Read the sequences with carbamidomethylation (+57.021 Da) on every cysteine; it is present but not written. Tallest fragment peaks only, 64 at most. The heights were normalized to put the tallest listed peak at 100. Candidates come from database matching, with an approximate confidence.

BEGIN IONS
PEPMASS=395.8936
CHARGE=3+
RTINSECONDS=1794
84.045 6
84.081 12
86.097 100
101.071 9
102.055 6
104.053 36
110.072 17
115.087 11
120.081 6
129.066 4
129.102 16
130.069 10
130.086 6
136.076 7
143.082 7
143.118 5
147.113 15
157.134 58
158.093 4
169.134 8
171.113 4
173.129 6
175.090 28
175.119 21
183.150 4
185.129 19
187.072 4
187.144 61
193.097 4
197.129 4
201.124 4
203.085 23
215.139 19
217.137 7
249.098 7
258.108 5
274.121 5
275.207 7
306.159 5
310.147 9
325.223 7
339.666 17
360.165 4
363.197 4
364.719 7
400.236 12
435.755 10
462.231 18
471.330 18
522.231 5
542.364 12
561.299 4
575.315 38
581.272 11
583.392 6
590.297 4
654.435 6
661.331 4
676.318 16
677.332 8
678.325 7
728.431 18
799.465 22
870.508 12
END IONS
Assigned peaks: 147.11 y1 | 275.21 y2 | 471.33 y4 | 542.36 y5 | 728.43 y7 | 364.72 y7 2+ | 799.47 y8 | 400.24 y8 2+ | 870.51 y9 | 435.76 y9 2+ | 185.13 b2 | 129.10 y1-H2O | 130.09 y1-NH3 | 157.13 a2 | 101.07 int AG-CO | 115.09 int AA-CO | 129.07 int AG | 143.08 int AA | 169.13 int PV-CO | 175.09 int MA-CO | 187.07 int GE | 197.13 int PV | 203.09 int MA | 258.11 int AGE | 274.12 int MAA | 325.22 int PVK | 84.05 Imm-E-H2O | 84.08 Imm-K-NH3 | 86.10 Imm-L/I | 102.06 Imm-E | 104.05 Imm-M
Peptide: ALMAAGEAPVKK
Confidence in the match: very strong
Molecular formula: C52H92N14O15S
Precursor mass error: +0.2 ppm
Bonds covered: 8 of 11
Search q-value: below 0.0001
From protein: Acetyl-coenzyme A synthetase (acs, A0ABX6EJQ9)
Position in protein: 359-370
Measured neutral mass: 1184.659 Da
Order taken from the database: A1-L2, G6-E7, P9-V10

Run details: The sample material stems from Methylocystis hydrogenophila. The sample: strain: SC2; material: cells. Protein digestion was performed with trypsin. Instrument | Q Exactive.